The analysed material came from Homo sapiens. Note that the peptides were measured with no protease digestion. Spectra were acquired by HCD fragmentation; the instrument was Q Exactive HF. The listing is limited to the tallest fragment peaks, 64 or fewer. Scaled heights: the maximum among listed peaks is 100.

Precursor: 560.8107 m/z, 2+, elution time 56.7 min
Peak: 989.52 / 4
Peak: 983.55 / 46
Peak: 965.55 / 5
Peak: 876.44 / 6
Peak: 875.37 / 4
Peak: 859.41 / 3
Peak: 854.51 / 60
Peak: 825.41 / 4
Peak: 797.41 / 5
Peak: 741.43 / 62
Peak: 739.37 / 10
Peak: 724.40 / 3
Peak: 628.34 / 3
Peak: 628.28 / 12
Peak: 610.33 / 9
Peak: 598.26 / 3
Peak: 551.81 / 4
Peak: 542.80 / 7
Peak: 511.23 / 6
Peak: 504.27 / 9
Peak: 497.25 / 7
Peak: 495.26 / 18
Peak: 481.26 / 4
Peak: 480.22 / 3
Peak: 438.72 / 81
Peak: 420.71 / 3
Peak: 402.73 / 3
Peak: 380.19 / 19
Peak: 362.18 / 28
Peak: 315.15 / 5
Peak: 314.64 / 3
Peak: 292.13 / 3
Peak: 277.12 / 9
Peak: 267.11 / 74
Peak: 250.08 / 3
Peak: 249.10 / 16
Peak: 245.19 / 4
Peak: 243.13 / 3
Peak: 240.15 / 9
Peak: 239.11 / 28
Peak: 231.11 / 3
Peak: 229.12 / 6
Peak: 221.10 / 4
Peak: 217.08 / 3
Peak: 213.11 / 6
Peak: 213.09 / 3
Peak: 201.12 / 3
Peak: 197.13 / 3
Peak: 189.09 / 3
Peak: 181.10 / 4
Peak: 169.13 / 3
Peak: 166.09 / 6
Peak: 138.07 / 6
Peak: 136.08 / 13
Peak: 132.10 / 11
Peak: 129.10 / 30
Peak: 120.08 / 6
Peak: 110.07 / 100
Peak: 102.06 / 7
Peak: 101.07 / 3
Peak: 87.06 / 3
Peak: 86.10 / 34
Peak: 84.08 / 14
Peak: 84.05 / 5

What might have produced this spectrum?
HEIPRQDIL (99%)

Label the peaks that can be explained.
110.07 [imm(H)], 438.72 [b7²⁺], 267.11 [b2], 741.43 [y6], 854.51 [y7], 983.55 [y8], 86.10 [imm(L/I)], 362.18 [b3-H2O], 239.11 [a2], 380.19 [b3], 495.26 [b8²⁺], 249.10 [b2-H2O], 132.10 [y1], 610.33 [internal PRQDI], 102.06 [imm(E)], 497.25 [internal PRQD], 229.12 [internal DI], 84.05 [imm(E-H2O)], 965.55 [y8-H2O], 989.52 [b8], 551.81 [precursor-H2O²⁺], 245.19 [y2], 243.13 [internal EI], 859.41 [b7-NH3], 724.40 [y6-NH3], 201.12 [internal DI-CO], 101.07 [imm(Q)]